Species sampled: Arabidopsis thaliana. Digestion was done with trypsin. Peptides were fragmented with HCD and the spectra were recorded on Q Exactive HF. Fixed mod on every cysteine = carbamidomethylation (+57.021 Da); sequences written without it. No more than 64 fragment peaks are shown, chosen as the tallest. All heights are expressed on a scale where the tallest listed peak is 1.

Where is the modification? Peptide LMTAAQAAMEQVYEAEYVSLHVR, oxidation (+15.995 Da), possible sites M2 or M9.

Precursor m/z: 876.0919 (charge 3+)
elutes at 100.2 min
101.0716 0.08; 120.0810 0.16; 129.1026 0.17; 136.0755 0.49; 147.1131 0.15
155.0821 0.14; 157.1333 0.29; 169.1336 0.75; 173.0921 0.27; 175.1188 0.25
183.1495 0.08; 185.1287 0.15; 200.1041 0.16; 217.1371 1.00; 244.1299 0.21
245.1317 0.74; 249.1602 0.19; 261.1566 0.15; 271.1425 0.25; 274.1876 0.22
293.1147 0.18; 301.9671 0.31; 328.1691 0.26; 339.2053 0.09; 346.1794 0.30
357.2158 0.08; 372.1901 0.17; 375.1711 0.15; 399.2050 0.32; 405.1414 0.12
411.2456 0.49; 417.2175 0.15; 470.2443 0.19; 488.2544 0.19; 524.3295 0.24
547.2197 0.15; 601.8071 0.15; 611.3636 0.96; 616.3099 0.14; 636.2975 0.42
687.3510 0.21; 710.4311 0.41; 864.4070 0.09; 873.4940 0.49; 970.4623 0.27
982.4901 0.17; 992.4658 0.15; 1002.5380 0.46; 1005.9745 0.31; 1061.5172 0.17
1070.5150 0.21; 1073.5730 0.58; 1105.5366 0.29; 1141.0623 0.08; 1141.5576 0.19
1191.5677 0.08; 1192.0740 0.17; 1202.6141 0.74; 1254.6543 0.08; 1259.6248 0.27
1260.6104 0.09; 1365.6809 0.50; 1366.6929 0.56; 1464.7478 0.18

Looking at b2 at 245.1317, b3 at 346.1794 and y17^2 at 1005.9745, the match is with M9, not with M2. The residue carrying it is M9: LMTAAQAAM(+15.99)EQVYEAEYVSLHVR.

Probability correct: 99%
Fragment ions: 101.0716 immonium Q, 136.0755 immonium Y, 155.0821 internal TA-H2O, 173.0921 internal TA, 175.1188 y1, 200.1041 internal AQ, 217.1371 a2, 244.1299 internal TAA, 245.1317 b2, 271.1425 internal AAQ, 274.1876 y2, 293.1147 internal YE, 328.1691 b3-H2O, 346.1794 b3, 372.1901 internal TAAQ, 375.1711 internal MTAA, 399.2050 b4-H2O, 405.1414 internal M(+15.99)EQ, 411.2456 y3, 417.2175 b4, 470.2443 b5-H2O, 488.2544 b5, 524.3295 y4, 601.8071 y10^2, 611.3636 y5, 616.3099 b6, 687.3510 b7, 710.4311 y6, 873.4940 y7, 970.4623 y16^2, 1002.5380 y8, 1005.9745 y17^2, 1073.5730 y9, 1105.5366 y19^2, 1191.5677 y21^2, 1192.0740 y21^2 M+1, 1202.6141 y10, 1365.6809 y11, 1366.6929 y11 M+1, 1464.7478 y12